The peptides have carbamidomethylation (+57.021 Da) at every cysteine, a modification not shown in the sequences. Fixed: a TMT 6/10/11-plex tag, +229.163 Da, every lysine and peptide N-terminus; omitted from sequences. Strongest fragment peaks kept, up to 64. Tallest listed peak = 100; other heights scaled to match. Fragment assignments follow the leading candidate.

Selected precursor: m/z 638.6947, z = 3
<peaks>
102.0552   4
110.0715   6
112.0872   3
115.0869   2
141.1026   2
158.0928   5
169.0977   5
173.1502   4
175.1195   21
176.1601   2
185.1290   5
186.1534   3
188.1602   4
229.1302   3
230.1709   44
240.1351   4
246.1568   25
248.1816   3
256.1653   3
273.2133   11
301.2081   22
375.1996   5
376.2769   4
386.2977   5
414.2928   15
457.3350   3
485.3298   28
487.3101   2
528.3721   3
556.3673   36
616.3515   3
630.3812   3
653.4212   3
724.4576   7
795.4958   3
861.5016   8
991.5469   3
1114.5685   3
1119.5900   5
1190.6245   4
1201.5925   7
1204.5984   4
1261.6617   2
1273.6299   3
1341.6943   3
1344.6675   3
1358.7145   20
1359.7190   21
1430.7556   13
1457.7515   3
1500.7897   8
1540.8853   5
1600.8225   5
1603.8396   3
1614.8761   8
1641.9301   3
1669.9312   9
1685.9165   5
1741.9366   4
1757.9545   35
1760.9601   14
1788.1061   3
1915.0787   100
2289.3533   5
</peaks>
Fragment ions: 175.1195 is y1 +R; 246.1568 is y2 +A; 375.1996 is y3 +E; 861.5016 is y5 +KE; 1119.5900 is y7 +EE; 1190.6245 is y8 +A; 1261.6617 is y9 +A; 1358.7145 is y10 +P; 1500.7897 is y12 +AA; 301.2081 is b1 +A; 414.2928 is b2 +L; 485.3298 is b3 +A; 556.3673 is b4 +A; 653.4212 is b5 +P; 724.4576 is b6 +A; 795.4958 is b7 +A; 158.0928 is y1-NH3; 229.1302 is y2-NH3; 1341.6943 is y10-NH3; 273.2133 is a1; 386.2977 is a2; 457.3350 is a3; 528.3721 is a4; 240.1351 is internal AAP; 256.1653 is internal LAA; 616.3515 is internal EEK; 102.0552 is imm. E; 112.0872 is imm. R-NH3; 230.1709 is whole tag; 1359.7190 is y10 isotope
Potential peptides:
1) ALAAPAAEEKEEAR, probability 99%
Modifications: only the fixed ones
Formula: C77[13C]8H142N20[15N]2O27
Theoretical neutral mass: 1913.0624 Da
Error: -0.1 ppm
Backbone bonds with an ion: 11 of 13
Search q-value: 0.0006
Species: Homo sapiens
Residues whose order the peaks leave open: K10-E11

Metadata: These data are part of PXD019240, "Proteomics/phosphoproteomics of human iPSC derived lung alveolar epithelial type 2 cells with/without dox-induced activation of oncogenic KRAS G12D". The sample was sourced from Homo sapiens. The sample was digested using trypsin. Run on Q Exactive HF-X. Peaks come from MaxQuant's processed lists, in which most multiply charged fragments are given as 1+.